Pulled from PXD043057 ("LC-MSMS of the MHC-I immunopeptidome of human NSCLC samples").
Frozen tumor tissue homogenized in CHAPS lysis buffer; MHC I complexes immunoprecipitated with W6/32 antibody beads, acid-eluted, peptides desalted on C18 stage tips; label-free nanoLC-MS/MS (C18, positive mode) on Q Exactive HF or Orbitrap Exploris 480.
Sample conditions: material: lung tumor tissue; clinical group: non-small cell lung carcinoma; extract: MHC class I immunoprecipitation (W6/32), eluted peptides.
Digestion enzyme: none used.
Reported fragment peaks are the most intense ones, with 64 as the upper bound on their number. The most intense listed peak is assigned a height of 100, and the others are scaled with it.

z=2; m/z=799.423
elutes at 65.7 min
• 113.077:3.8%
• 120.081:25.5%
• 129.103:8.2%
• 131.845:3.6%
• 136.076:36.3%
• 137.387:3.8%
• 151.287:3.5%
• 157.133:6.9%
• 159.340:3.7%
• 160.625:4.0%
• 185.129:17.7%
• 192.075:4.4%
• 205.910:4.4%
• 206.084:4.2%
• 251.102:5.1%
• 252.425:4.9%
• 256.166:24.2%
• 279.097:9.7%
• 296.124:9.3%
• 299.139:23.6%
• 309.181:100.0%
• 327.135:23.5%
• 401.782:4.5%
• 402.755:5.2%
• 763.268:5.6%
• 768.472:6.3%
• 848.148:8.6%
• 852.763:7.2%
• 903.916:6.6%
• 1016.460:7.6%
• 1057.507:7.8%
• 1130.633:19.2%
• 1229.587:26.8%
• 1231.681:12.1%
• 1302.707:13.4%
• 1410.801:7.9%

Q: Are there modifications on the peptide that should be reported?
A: No, nothing to report.

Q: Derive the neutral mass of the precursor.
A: The calculation (m/z − 1.00728) × 2 returns 1596.831 Da.

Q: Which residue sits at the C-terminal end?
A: Tyrosine, i.e. Y.

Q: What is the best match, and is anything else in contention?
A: AIALTAARYGAATANY [99%]

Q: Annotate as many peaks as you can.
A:
* 136.076 = imm Y
* 157.133 = a2
* 185.129 = b2
* 256.166 = b3
* 279.097 = y2-NH3
* 296.124 = y2
* 768.472 = b8
* 1057.507 = y10
* 1130.633 = b12
* 1229.587 = y12
* 1231.681 = b13
* 1302.707 = b14

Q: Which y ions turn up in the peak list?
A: y2, y10 and y12.